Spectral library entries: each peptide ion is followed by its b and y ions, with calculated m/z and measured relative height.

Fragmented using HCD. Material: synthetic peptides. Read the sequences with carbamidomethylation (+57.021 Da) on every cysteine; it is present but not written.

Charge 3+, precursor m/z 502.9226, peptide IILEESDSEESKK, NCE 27
```text
147.113,12% [y1]
227.175,20% [b2]
275.208,3% [y2]
354.182,3% [y6++]
362.240,4% [y3]
455.212,3% [y8++]
519.733,8% [y9++]
584.254,12% [y10++]
640.796,100% [y11++]
697.338,23% [y12++]
707.357,6% [y6]
822.384,3% [y7]
909.416,9% [y8]
1038.459,11% [y9]
1167.501,3% [y10]
```

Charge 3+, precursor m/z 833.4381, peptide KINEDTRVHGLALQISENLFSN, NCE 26
```text
133.061,34% [y1]
220.093,65% [y2]
367.161,28% [y3]
480.245,4% [y4]
547.291,7% [b9++]
575.802,2% [b10++]
594.288,3% [y5]
600.299,11% [b5]
632.344,11% [b11++]
667.862,20% [b12++]
724.404,24% [b13++]
788.434,70% [b14++]
810.363,2% [y7]
821.433,2% [y15++]
844.976,58% [b15++]
888.492,17% [b16++]
923.447,2% [y8]
950.008,2% [y17++]
953.013,31% [b17++]
1010.035,94% [b18++]
1066.577,100% [b19++]
1093.575,4% [b9]
1140.111,50% [b20++]
1183.627,8% [b21++]
```

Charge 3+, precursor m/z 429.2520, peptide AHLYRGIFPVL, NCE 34
```text
132.102,78% [y1]
209.103,73% [b2]
231.170,3% [y2]
321.180,2% [b5++]
322.187,17% [b3]
349.690,28% [b6++]
406.232,100% [b7++]
479.767,79% [b8++]
528.293,6% [b9++]
641.352,3% [b5]
698.373,13% [b6]
811.457,51% [b7]
958.526,42% [b8]
```

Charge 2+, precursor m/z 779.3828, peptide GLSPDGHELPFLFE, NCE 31
```text
148.060,22% [y1]
171.113,11% [b2]
258.145,5% [b3]
295.129,100% [y2]
408.213,5% [y3]
453.719,1% [b9++]
502.246,8% [b10++]
555.281,1% [y4]
575.780,21% [b11++]
632.322,6% [b12++]
652.334,11% [y5]
664.305,6% [b7]
705.856,1% [b13++]
793.348,19% [b8]
906.432,45% [b9]
1003.484,3% [b10]
1031.520,1% [y8]
1088.541,1% [y9]
1150.553,44% [b11]
1263.637,39% [b12]
1300.621,3% [y11]
1387.653,1% [y12]
1410.705,2% [b13]
```

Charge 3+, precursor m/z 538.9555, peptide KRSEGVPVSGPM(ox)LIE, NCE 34
```text
148.060,100% [y1]
261.145,32% [y2]
279.653,1% [b5++]
285.203,1% [b2]
329.188,10% [b6++]
374.229,1% [y3]
377.714,6% [b7++]
427.248,7% [b8++]
470.764,5% [b9++]
499.275,89% [b10++]
501.278,2% [b4]
521.264,4% [y4]
547.801,21% [b11++]
558.299,4% [b5]
618.317,1% [y5]
621.319,92% [b12++]
657.368,30% [b6]
677.861,35% [b13++]
734.403,5% [b14++]
754.421,2% [b7]
762.370,1% [y7]
853.489,8% [b8]
940.521,2% [b9]
958.491,1% [y9]
997.543,6% [b10]
```

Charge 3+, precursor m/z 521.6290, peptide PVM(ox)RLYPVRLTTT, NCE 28
```text
120.066,25% [y1]
197.128,12% [b2]
221.113,7% [y2]
250.636,7% [b4++]
307.178,25% [b5++]
344.164,1% [b3]
388.710,66% [b6++]
394.237,31% [y7++]
437.236,7% [b7++]
475.769,1% [y8++]
486.770,2% [b8++]
564.821,4% [b9++]
591.346,8% [y5]
610.362,5% [y10++]
613.349,14% [b5]
621.363,3% [b10++]
671.887,16% [b11++]
683.879,75% [y11++]
690.414,23% [y6]
722.411,37% [b12++]
733.413,69% [y12++]
776.412,17% [b6]
787.467,100% [y7]
950.531,7% [y8]
1063.615,1% [y9]
```

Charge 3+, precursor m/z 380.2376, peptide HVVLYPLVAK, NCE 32
```text
147.113,59% [y1]
159.113,30% [y3++]
218.150,55% [y2]
237.135,79% [b2]
264.181,34% [y5++]
317.218,44% [y3]
336.203,100% [b3]
430.302,33% [y4]
449.287,88% [b4]
527.355,55% [y5]
612.350,18% [b5]
```